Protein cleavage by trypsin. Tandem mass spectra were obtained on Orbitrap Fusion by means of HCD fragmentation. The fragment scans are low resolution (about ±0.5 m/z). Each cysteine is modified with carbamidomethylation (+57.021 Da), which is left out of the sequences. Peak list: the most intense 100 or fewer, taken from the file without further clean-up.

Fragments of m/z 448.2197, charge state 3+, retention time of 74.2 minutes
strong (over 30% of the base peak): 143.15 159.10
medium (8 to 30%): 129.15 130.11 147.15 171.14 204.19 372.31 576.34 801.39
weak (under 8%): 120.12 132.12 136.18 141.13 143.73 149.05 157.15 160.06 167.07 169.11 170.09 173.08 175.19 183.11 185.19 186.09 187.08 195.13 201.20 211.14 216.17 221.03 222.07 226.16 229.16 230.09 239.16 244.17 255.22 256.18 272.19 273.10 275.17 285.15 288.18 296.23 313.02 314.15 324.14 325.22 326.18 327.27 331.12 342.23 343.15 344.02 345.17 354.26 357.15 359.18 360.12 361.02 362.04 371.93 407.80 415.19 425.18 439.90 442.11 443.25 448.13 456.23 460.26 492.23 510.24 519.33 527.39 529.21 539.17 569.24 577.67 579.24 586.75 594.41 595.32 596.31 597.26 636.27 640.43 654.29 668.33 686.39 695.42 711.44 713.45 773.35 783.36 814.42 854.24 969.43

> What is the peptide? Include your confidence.
GLDGWTHGFPAGK - near certain, 99%

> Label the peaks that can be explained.
y1 = 147.15 | y2 = 204.19 | y3 = 275.17 | y4 = 372.31 | y5 = 519.33 | y6 = 576.34 | y7 = 713.45 | y8 = 814.42 | y8++ = 407.80 | b2 = 171.14 | y1-H2O = 129.15 | y4-H2O = 354.26 | a2 = 143.15 | immonium F = 120.12 | immonium W = 159.10